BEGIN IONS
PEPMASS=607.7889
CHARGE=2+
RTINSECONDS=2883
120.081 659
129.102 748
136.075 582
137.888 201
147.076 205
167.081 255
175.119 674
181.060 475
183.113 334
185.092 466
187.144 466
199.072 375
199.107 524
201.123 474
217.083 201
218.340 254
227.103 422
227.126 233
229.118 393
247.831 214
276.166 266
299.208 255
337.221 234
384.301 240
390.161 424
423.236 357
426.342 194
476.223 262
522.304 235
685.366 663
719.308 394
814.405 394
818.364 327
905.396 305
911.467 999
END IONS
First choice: (+42.01)-SSSPEYVFTR (0.99)
Formula: C54H79N13O19
Calculated monoisotopic mass: 1213.5615 Da
Error: +1.4 ppm
Share of listed intensity explained: 39%
Backbone bonds with an ion: 8 of 9
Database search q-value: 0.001
Precursor neutral mass: 1213.563 Da
Labelled peaks: {"y_1": 175.119, "y_2": 276.166, "y_3": 423.236, "y_4": 522.304, "y_5": 685.366, "y_6": 814.405, "y_7": 911.467, "b_2": 217.083, "b_2-H2O": 199.072, "imm. F": 120.081, "imm. Y": 136.075}

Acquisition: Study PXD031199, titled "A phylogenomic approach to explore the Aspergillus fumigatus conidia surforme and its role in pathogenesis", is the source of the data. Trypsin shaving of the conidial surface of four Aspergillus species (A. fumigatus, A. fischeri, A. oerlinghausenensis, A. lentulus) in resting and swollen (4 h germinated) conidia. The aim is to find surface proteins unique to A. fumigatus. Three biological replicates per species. Recorded for this sample: material: conidial surface peptides (trypsin shaving); medium: potato dextrose agar. Protease: trypsin. Acquisition was done on Q Exactive HF.